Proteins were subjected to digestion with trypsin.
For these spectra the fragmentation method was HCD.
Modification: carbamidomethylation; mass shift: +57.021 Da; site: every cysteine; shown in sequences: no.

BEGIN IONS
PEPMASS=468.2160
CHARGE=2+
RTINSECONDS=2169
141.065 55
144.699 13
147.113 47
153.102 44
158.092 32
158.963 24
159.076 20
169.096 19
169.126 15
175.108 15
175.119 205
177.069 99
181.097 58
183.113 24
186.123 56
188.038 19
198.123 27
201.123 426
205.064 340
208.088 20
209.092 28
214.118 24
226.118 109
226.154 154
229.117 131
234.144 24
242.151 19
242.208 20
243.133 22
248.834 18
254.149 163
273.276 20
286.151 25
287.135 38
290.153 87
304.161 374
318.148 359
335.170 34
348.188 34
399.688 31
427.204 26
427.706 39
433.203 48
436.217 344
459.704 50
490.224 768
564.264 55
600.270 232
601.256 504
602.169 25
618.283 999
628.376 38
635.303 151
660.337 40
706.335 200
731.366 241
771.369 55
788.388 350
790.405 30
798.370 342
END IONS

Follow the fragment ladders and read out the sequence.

Precursor m/z 468.2160, charge 2+, neutral mass 934.417 Da.

y series (read from the C-terminus; start 19.018, water plus a proton):
y1 175.119: +156.101 = R
y2 304.161: +129.042 = E
y3 433.203: +129.042 = E
y4 490.224: +57.021 = G
y5 618.283: +128.059 = Q
y6 731.366: +113.083 = L/I
y7 788.388: +57.022 = G
Interval from the last y ion to the full peptide (MH+): 147.04 = M(+15.99)

b ions read from the N-terminal end; the starting point is a proton (1.007):
b2 205.064: +204.057 = perhaps G + M(+15.99) (order unknown)
b3 318.148: +113.084 = L/I

Peptide: M[+15.9949]GLQGEER | calculated mass: 934.418 Da. The masses do not tell L from I, so that choice is not read from the ladders.

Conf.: 99%
Ion assignments:
| m/z | ion |
|---|---|
| 618.283 | y5 |
| 490.224 | y4 |
| 601.256 | y5-NH3 |
| 304.161 | y2 |
| 318.148 | b3 |
| 788.388 | y7 |
| 436.217 | parent-CH4SO 2+ |
| 205.064 | b2 |
| 731.366 | y6 |
| 600.270 | y5-H2O |
| 175.119 | y1 |
| 254.149 | b3-CH4SO |
| 177.069 | a2 |
| 290.153 | a3 |
| 141.065 | b2-CH4SO |
| 771.369 | y7-NH3 |
| 459.704 | parent-NH3 2+ |
| 433.203 | y3 |
| 287.135 | y2-NH3 |
| 158.092 | y1-NH3 |
| 286.151 | y2-H2O |
| 242.151 | internal LQ |